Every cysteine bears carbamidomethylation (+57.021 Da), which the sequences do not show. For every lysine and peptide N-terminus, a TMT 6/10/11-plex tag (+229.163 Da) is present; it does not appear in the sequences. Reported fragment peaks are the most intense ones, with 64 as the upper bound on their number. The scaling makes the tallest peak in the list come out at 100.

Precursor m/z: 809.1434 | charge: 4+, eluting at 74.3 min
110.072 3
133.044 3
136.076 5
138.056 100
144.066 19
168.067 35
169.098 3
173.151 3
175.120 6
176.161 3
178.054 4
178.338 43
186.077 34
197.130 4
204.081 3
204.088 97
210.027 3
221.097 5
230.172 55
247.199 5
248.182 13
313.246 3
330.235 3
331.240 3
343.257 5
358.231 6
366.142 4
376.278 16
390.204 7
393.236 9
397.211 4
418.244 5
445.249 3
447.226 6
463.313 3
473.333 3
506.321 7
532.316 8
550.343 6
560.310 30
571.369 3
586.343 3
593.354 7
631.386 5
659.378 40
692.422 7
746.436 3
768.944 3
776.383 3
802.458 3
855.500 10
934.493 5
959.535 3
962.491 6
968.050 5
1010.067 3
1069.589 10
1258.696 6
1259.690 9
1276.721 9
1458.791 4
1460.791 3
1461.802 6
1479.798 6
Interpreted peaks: 133.044: imm(C(cam)) | 136.076: imm(Y) | 138.056: HexNAc fragment oxonium | 144.066: HexNAc fragment oxonium | 168.067: HexNAc-2H2O oxonium | 186.077: HexNAc-H2O oxonium | 197.130: int. VP | 204.088: HexNAc oxonium | 230.172: tag ion | 366.142: HexHexNAc oxonium | 376.278: y_1 | 390.204: b_1 | 447.226: b_2 | 532.316: a_3 | 560.310: b_3 | 631.386: a_4 | 659.378: b_4 | 855.500: b_6 | 968.050: Y0^2+ | 1069.589: Y1^2+ | 1258.696: y_9-H2O | 1259.690: y_9-NH3 | 1276.721: y_9
Candidate: CGLVPVLAENYN(HexNAc4Hex3)K, highly likely
PTMs: an N-glycan of composition HexNAc4Hex3 on N12
Chemical formula: C131[13C]8H227N23[15N]2O59S
Calculated monoisotopic mass: 3232.5461 Da
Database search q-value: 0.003
Order taken from the database: P5-V6, L7-N12

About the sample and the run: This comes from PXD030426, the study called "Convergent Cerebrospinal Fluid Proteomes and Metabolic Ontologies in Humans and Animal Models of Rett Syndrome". Species listed for the study: Homo sapiens and Rattus norvegicus. The digest was prepared with trypsin. Mass spectrometer: Orbitrap Fusion Lumos. Fragmentation method: HCD.